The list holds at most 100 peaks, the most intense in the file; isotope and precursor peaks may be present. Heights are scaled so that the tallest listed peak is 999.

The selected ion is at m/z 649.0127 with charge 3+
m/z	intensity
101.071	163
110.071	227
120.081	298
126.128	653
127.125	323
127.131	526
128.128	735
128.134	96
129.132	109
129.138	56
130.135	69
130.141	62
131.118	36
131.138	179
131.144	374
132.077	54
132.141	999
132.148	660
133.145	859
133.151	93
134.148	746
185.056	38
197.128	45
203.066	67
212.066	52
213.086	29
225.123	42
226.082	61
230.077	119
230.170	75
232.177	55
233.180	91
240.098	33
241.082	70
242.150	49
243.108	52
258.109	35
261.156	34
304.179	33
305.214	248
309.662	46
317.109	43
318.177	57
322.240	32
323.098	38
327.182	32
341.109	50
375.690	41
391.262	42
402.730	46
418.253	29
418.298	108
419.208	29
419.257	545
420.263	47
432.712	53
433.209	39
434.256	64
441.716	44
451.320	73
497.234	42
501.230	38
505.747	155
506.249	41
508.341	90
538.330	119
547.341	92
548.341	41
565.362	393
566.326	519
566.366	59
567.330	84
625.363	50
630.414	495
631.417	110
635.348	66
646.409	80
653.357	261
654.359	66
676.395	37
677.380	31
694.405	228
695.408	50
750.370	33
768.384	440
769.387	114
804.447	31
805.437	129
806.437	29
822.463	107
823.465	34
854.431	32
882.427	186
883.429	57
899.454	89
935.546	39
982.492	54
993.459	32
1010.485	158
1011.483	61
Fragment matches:
mz,ion
451.320,y1 +K(+304.21)
508.341,y2 +G
694.405,y3 +E(+57.02)
822.463,y4 +Q
935.546,y5 +L
419.257,b1 +(+304.21)-N
566.326,b2 +F
653.357,b3 +S
768.384,b4 +D
882.427,b5 +N
1010.485,b6 +Q
676.395,y3-H2O
677.380,y3-NH3
804.447,y4-H2O
805.437,y4-NH3
402.730,y4-H2O 2+
635.348,b3-H2O
750.370,b4-H2O
993.459,b6-NH3
391.262,a1
538.330,a2
625.363,a3
854.431,a5
982.492,a6
185.056,internal SD-H2O
203.066,internal SD
230.077,internal DN
242.150,internal QL
243.108,internal NQ
317.109,internal SDN
101.071,immonium Q
120.081,immonium F
305.214,cleaved tag
126.128,reporter ion
127.125,reporter ion
127.131,reporter ion
128.128,reporter ion
128.134,reporter ion
129.132,reporter ion
129.138,reporter ion
130.135,reporter ion
130.141,reporter ion
131.138,reporter ion
131.144,reporter ion
132.141,reporter ion
132.148,reporter ion
133.145,reporter ion
133.151,reporter ion
134.148,reporter ion
420.263,b1 13C
567.330,b2 13C
654.359,b3 13C
695.408,y3 13C
769.387,b4 13C
806.437,y4-NH3 13C
823.465,y4 13C
883.429,b5 13C
1011.483,b6 13C
Assignment: (+304.21)-NFSDNQLQE(+57.02)GK(+304.21)
Match confidence: fair

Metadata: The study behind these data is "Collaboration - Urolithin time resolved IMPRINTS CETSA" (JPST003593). Sample source (organism): Homo sapiens. Sample details: strain: HEK293; material: cells; fraction: 8. Proteolysis: trypsin. Spectra from Q Exactive, fragmentation method HCD.